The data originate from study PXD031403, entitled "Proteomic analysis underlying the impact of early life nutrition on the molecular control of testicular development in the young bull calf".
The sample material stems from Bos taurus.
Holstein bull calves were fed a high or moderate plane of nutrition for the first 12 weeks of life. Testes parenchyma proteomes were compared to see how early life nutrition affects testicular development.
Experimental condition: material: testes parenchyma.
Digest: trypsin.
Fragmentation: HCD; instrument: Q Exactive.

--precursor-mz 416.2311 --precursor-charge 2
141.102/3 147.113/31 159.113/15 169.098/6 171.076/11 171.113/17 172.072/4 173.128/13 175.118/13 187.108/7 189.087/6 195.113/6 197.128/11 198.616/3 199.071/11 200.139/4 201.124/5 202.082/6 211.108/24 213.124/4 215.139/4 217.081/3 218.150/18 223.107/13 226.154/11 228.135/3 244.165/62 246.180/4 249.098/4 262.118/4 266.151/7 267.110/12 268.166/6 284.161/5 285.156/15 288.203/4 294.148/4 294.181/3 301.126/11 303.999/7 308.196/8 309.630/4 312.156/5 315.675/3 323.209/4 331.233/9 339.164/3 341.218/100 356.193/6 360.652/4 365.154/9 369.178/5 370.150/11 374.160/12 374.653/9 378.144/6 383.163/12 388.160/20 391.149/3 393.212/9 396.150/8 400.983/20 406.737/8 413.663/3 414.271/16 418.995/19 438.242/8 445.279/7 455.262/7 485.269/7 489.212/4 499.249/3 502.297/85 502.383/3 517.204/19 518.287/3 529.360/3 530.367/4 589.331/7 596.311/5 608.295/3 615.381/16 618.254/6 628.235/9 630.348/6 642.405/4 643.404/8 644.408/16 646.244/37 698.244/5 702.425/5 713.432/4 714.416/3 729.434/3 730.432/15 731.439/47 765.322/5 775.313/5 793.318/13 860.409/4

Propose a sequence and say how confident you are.
1. ESIGNLAK | 99%

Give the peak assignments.
y1 147.113, y2 218.150, y3 331.233, y4 445.279, y5 502.297, y6 615.381, y6++ 308.196, b2 217.081, y2-H2O 200.139, y2-NH3 201.124, y5-NH3 485.269, b2-H2O 199.071, b3-H2O 312.156, b4-H2O 369.178, a2 189.087, int IGN 285.156, int GNLA 356.193
Looks chimeric with: SYHEEFNPPK, 3+, precursor 416.53. Ions: y2 244.165, y3 341.218, b3 388.160, y4 455.262, b4 517.204, b5 646.244, b6 793.318, y7 860.409